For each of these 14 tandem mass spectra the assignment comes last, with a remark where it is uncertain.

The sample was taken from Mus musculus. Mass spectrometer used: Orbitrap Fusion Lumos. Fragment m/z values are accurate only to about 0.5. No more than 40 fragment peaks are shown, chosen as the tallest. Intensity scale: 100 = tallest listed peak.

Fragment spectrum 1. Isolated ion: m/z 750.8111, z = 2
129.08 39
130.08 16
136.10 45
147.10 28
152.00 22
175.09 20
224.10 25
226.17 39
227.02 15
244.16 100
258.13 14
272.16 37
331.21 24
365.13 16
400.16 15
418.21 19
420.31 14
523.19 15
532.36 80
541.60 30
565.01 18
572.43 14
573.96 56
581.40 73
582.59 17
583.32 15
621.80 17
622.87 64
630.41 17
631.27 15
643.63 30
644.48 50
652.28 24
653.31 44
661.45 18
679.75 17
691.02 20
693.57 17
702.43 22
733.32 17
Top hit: GTT(+79.97)PPRS(+79.97)PESSPK [fair, 70%]; GT(+79.97)TPPRS(+79.97)PESSPK [speculative, 20%]; GT(+79.97)T(+79.97)PPRSPESSPK [speculative, 5%]
Localization is not certain.
Ion assignments (top candidate): 147.10 y1, 244.16 y2, 331.21 y3, 418.21 y4, 644.48 y6, 581.40 y10(2+), 129.08 y1-18, 226.17 y2-18, 532.36 y10-98(2+), 622.87 y11-98(2+)

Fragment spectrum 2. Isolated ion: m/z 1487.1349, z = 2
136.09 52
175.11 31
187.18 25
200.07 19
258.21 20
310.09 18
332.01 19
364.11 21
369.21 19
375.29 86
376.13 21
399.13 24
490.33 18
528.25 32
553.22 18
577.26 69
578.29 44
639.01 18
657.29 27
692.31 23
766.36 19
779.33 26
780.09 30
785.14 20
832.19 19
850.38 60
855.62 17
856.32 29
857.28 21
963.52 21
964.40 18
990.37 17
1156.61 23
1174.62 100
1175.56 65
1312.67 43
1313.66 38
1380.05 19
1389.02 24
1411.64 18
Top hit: unassigned

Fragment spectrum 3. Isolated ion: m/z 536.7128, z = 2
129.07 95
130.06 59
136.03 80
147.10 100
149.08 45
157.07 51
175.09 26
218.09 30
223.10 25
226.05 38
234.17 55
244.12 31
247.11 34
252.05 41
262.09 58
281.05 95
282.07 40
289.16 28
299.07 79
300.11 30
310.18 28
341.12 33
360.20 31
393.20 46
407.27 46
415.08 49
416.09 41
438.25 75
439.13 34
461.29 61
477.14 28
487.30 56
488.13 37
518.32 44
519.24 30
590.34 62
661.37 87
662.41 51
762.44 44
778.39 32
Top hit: none found

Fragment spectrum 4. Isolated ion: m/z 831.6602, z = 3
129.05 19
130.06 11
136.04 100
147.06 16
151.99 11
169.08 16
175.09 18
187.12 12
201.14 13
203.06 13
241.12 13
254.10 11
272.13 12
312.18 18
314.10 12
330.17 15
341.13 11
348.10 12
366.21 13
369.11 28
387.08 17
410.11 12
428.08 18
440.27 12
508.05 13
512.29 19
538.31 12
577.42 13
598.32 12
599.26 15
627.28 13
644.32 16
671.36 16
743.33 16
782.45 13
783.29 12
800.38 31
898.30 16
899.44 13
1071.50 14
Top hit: unassigned

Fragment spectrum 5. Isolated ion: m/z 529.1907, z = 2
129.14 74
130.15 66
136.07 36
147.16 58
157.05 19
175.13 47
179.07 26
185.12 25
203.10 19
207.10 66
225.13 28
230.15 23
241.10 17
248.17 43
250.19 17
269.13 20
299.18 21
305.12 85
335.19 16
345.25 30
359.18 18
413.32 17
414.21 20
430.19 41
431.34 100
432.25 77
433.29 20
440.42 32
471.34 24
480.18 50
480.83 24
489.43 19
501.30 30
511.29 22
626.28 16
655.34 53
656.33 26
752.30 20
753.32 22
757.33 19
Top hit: HS(+79.97)PGS(+79.97)PSTK [firm, 99%]
Precursor error: -1.0 ppm; Cleavages seen: 6 of 8; Order not fixed by the main ion series: H1-S2, G4-S5
Ion assignments: 147.16 y1, 248.17 y2, 335.19 y3, 432.25 y4, 656.33 y6, 753.32 y7, 305.12 b2, 626.28 b5, 129.14 y1-18, 414.21 y4-18, 501.30 y5-98, 655.34 y7-98, 207.10 b2-98, 230.15 y2-18 or b4(2+), 480.18 p-98(2+), 433.29 y4 iso1

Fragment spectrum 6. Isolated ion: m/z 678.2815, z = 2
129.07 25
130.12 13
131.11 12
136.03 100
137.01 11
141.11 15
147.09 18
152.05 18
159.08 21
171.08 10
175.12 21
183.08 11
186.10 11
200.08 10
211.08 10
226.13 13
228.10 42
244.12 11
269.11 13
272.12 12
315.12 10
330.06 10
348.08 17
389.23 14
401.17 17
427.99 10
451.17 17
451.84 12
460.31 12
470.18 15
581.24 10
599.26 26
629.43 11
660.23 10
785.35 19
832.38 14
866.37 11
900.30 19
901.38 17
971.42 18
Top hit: unassigned

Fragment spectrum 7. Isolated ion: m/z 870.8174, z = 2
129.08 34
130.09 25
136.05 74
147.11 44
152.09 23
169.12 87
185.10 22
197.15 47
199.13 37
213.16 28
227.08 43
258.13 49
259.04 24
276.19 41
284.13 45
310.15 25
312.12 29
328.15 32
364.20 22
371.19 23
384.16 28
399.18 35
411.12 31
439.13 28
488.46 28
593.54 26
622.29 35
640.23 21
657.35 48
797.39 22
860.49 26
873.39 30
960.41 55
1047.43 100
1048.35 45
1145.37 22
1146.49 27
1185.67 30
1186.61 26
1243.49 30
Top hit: not identified

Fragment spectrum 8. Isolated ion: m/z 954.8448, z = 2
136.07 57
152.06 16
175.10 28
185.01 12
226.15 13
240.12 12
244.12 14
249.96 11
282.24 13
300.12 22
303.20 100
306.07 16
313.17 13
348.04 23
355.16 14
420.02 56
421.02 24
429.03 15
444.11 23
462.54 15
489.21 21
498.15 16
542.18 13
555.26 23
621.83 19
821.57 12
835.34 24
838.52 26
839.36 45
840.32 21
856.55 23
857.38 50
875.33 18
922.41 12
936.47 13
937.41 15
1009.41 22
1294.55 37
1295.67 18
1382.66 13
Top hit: unassigned

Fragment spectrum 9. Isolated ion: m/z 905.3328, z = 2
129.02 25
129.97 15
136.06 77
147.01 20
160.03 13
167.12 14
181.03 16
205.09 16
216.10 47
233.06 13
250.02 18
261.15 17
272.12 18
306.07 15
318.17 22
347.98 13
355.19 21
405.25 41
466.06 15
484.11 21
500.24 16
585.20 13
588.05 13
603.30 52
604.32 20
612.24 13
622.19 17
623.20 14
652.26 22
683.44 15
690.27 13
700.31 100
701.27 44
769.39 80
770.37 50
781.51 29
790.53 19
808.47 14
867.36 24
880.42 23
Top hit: SQS(+79.97)SDTEQPS(+79.97)PTSGGGK [tentative, 40%]; SQSS(+79.97)DTEQPS(+79.97)PTSGGGK [speculative, 30%]; SQSSDT(+79.97)EQPS(+79.97)PTSGGGK [speculative, 25%]
Localization is not certain.
Ion assignments (top candidate): 147.01 y1, 261.15 y3, 318.17 y4, 405.25 y5, 603.30 y7, 867.36 y9, 216.10 b2, 585.20 b5, 129.02 y1-18, 769.39 y9-98, 355.19 a3, 604.32 y7 iso1

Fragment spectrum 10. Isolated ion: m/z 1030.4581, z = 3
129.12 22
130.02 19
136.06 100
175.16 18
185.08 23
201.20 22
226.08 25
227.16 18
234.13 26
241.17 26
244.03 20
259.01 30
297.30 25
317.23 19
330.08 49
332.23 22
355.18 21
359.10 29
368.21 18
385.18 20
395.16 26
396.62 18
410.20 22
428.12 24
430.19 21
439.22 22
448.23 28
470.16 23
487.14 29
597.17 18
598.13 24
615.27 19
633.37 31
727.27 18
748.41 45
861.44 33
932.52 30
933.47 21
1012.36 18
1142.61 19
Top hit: not identified

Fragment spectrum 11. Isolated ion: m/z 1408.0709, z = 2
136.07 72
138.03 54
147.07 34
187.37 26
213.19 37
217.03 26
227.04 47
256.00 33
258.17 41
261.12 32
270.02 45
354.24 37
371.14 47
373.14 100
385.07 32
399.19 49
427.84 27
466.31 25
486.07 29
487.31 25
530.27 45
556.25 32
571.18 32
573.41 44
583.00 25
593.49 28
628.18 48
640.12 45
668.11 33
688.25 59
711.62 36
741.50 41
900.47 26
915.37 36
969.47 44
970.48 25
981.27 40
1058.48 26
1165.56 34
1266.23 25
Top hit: unidentified

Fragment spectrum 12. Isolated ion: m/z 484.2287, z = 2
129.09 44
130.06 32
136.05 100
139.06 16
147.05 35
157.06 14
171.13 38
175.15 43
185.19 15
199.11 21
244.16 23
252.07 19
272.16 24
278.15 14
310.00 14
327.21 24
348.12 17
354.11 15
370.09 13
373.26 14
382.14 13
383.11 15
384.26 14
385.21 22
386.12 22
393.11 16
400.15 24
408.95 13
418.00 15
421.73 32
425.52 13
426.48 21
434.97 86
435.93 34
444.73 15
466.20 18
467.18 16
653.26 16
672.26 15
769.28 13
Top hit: VVPSSSS(+79.97)PK [tentative, 60%]; VVPS(+79.97)SSSPK [speculative, 15%]; VVPSSS(+79.97)SPK [speculative, 15%]; VVPSS(+79.97)SSPK [speculative, 10%]
Localization is not certain.
Ion assignments (top candidate): 147.05 y1, 244.16 y2, 672.26 y6, 769.28 y7, 385.21 y7(2+), 199.11 b2, 383.11 b4, 129.09 y1-18, 393.11 y3-18, 400.15 y4-98, 278.15 b3-18, 171.13 a2

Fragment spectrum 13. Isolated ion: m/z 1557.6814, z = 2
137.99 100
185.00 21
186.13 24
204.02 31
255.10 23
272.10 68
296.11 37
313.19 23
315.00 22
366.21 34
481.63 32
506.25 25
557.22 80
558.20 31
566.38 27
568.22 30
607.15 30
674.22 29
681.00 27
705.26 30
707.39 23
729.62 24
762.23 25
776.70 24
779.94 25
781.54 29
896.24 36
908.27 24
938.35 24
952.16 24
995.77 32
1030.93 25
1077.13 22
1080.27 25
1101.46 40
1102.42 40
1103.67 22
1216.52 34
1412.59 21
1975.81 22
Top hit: no peptide assigned

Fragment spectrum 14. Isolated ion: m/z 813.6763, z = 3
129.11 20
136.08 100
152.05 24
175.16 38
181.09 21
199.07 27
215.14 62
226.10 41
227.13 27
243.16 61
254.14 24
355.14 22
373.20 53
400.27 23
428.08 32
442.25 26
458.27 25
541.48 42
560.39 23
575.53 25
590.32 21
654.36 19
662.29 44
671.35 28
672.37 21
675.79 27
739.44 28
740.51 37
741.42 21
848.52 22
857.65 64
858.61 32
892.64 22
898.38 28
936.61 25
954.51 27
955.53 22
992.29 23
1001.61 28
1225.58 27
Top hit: LEESASFESLS(+79.97)PSSRPDS(+79.97)PTR [speculative, 30%]; LEESASFES(+79.97)LSPSSRPDS(+79.97)PTR [speculative, 10%]; LEESASFESLS(+79.97)PS(+79.97)SRPDSPTR [speculative, 10%]; LEESAS(+79.97)FESLSPSSRPDS(+79.97)PTR [speculative, 5%]
Localization is not certain.
Ion assignments (top candidate): 175.16 y1, 373.20 y3, 590.32 y10(2+), 243.16 b2, 442.25 y4-98, 654.36 y6-98, 541.48 y10-98(2+), 215.14 a2, 355.14 y3-18 or b3-17